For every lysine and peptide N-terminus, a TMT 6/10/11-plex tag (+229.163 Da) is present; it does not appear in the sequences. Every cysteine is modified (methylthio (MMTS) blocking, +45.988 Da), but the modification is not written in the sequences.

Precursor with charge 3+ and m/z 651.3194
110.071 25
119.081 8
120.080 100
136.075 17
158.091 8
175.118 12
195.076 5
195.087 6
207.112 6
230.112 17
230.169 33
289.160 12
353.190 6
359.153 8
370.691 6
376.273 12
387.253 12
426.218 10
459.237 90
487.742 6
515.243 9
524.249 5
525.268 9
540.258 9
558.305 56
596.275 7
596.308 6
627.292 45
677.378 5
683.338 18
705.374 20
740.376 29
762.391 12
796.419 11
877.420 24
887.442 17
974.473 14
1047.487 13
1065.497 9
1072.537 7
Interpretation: GGDVFGDTSFLSNHGGR
How sure: 99%
Other contenders: none close
Modified residues: only the fixed ones
Molecular formula: C81[13C]4H127N24[15N]O28
Monoisotopic mass: 1950.9387 Da
Precursor error: -1.2 ppm
Explained intensity: 77%
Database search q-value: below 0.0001
Precursor neutral mass: 1950.936 Da
Order not fixed by the main ion series: G1-D3
Assignments: 175.118 = y1, 289.160 = y3, 426.218 = y4, 540.258 = y5, 627.292 = y6, 740.376 = y7, 370.691 = y7^2, 887.442 = y8, 974.473 = y9, 487.742 = y9^2, 459.237 = b3, 558.305 = b4, 705.374 = b5, 762.391 = b6, 877.420 = b7, 1065.497 = b9, 158.091 = y1-17, 1047.487 = b9-18, 677.378 = a5, 195.087 = int. HG, 110.071 = immonium H, 120.080 = immonium F, 230.169 = whole tag

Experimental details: The study's record names Mus musculus and Rattus norvegicus. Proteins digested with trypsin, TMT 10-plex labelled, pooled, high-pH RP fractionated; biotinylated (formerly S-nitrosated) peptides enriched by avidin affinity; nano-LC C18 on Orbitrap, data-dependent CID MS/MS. Protease: trypsin. Run on Q Exactive HF.